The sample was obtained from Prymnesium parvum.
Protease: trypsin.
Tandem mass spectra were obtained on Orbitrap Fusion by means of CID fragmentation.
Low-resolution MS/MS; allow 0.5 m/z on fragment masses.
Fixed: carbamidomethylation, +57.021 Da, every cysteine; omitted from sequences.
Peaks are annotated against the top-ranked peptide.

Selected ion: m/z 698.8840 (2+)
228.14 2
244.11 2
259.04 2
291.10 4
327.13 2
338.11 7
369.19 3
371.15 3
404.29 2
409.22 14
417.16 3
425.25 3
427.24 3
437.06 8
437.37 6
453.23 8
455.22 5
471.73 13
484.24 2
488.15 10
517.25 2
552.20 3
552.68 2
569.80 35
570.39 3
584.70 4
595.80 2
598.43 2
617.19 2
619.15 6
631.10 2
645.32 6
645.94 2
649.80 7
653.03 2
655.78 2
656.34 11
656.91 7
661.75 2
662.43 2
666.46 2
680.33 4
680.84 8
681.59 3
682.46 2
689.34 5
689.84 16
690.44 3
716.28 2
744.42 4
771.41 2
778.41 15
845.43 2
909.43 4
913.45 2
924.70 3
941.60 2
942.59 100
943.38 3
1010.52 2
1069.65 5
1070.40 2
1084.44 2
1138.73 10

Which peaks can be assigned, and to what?
291.10 [y3 +GSK] | 404.29 [y4 +I] | 517.25 [y5 +I] | 645.32 [y6 +Q] | 744.42 [y7 +V] | 942.59 [y9 +PT] | 471.73 [y9 2+] | 1138.73 [y11 +PV] | 569.80 [y11 2+] | 259.04 [b2 +EE] | 455.22 [b4 +PV] | 552.20 [b5 +P] | 338.11 [b3-H2O] | 437.06 [b4-H2O] | 427.24 [a4] | 689.84 [parent-H2O 2+]

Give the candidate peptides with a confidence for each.
- EEPVPTVQIIGSK	very strong, 99%

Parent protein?
ATP synthase subunit gamma (AB1Y20_003117, A0AB34JB12), residues 102 to 114.